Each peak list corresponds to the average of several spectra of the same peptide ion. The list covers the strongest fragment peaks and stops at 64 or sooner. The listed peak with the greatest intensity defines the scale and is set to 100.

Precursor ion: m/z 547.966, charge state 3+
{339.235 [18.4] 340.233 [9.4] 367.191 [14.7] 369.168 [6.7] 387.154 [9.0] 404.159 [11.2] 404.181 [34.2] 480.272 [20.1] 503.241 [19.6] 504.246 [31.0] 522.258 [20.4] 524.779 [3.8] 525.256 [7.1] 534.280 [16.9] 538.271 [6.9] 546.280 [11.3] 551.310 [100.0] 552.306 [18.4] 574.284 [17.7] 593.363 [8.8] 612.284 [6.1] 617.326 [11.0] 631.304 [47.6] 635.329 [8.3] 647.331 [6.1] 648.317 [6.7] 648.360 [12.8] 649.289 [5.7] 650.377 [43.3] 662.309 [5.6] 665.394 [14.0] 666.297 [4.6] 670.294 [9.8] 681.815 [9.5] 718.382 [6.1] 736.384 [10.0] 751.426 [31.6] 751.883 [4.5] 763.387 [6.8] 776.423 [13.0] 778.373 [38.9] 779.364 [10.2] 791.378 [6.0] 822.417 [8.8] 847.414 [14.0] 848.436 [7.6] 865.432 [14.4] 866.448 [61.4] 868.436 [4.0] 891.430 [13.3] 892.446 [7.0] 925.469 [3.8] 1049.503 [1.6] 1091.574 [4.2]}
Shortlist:
#1 KPIPDPQDTGLIYGK - 99%
PTMs: none
Molecular formula: C75H120N18O23
Explained intensity: 51%
Residues whose order the peaks leave open: K1-I3, P4-D5, Y13-K15
Ion assignments: b5 at 551.31 | y8 at 866.45 | y6 at 650.38 | y7 at 751.43 | y4 at 480.27 | b3 at 339.24 | b5 13C at 552.31 | b5-NH3 at 534.28 | y3 at 367.19 | b8 at 891.43 | b7 at 776.42 | b6 at 648.36 | y10++ at 546.28 | b3 13C at 340.23 | y5 at 593.36 | y8-H2O at 848.44 | b10++ at 525.26 | b8 13C at 892.45 | PIPDPQ internal at 648.32 | PQDTGL internal at 612.28 | y10 at 1091.57 | b10 at 1049.50

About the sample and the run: Material from Zea mays was analysed. Acquired with CID fragmentation.